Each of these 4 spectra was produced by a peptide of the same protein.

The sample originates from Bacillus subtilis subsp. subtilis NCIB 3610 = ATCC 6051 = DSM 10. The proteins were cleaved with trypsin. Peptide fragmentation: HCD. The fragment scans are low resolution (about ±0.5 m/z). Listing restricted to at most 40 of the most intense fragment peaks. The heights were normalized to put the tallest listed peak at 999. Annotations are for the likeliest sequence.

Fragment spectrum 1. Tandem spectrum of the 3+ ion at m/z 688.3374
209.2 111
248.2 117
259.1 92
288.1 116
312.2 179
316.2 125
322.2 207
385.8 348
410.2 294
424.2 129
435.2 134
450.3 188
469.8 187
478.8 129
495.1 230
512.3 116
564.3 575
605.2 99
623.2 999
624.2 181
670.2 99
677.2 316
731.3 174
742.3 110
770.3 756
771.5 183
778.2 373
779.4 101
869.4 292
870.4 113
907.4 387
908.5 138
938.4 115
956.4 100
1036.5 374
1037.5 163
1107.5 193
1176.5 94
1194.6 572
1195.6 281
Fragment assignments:
322.2 y2
450.3 y3
564.3 y4
677.2 y5
778.2 y6
907.4 y7
1036.5 y8
1107.5 y9
1194.6 y10
209.2 b2
424.2 b5
495.1 b6
248.2 b6(2+)
623.2 b7
312.2 b7(2+)
770.3 b8
385.8 b8(2+)
869.4 b9
435.2 b9(2+)
956.4 b10
478.8 b10(2+)
605.2 b7-H2O
938.4 b10-H2O
469.8 b10-H2O(2+)
624.2 b7 13C
779.4 y6 13C
870.4 b9 13C
908.5 y7 13C
1037.5 y8 13C
1195.6 y10 13C
Putative peptide: HATGGAQFVSAEETLNQFR - 0.99

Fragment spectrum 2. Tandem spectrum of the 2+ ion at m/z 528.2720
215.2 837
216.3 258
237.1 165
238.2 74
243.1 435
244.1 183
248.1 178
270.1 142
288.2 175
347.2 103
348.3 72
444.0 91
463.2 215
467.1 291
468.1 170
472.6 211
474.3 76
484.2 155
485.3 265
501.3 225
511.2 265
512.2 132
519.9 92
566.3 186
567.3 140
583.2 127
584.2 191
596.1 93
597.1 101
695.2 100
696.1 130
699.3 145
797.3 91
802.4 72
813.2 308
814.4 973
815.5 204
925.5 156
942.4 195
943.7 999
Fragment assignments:
248.1 y2
347.2 y3
484.2 y4
583.2 y5
813.2 y7
942.4 y8
243.1 b2
215.2 a2
Putative peptide: IEDDVHVTK - 0.99

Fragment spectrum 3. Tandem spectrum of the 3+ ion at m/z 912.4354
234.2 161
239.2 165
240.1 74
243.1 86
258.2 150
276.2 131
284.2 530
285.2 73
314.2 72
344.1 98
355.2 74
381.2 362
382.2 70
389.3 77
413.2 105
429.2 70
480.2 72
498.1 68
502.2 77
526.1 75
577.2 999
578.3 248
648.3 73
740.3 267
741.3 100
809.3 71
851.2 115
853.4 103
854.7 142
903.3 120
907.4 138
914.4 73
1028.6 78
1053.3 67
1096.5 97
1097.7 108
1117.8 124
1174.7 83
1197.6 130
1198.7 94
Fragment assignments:
276.2 y2
389.3 y3
502.2 y4
914.4 y7
851.2 y14(2+)
907.4 y15(2+)
243.1 b3
429.2 b4
809.3 b7
854.7 b15(2+)
1053.3 b18(2+)
1117.8 b19(2+)
258.2 y2-H2O
526.1 b5-NH3
Putative peptide: NAGWNHEIIGYADHENPWELIEK - 0.99

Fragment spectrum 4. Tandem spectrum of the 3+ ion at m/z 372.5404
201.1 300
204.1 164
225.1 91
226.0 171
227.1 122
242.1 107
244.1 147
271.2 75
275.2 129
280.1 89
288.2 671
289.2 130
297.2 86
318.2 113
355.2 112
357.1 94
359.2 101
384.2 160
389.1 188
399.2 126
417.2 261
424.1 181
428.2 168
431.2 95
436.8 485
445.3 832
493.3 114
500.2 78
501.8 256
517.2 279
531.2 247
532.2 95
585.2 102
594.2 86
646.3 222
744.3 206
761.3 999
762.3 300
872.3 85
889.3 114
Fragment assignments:
288.2 y2
417.2 y3
531.2 y4
646.3 y5
761.3 y6
889.3 y7
445.3 y7(2+)
501.8 y8(2+)
355.2 b3
585.2 b5
271.2 y2-NH3
399.2 y3-H2O
744.3 y6-NH3
872.3 y7-NH3
532.2 y4 13C
762.3 y6 13C
Putative peptide: LIKDDNEIR - 0.99

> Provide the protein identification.
Putative dipeptidase YkvY (ykvY, O31689).

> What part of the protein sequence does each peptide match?
NAGWNHEIIGYADHENPWELIEK (66-88), HATGGAQFVSAEETLNQFR (117-135), LIKDDNEIR (136-144), IEDDVHVTK (339-347).

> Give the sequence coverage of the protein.
60 out of 363 residues (17%).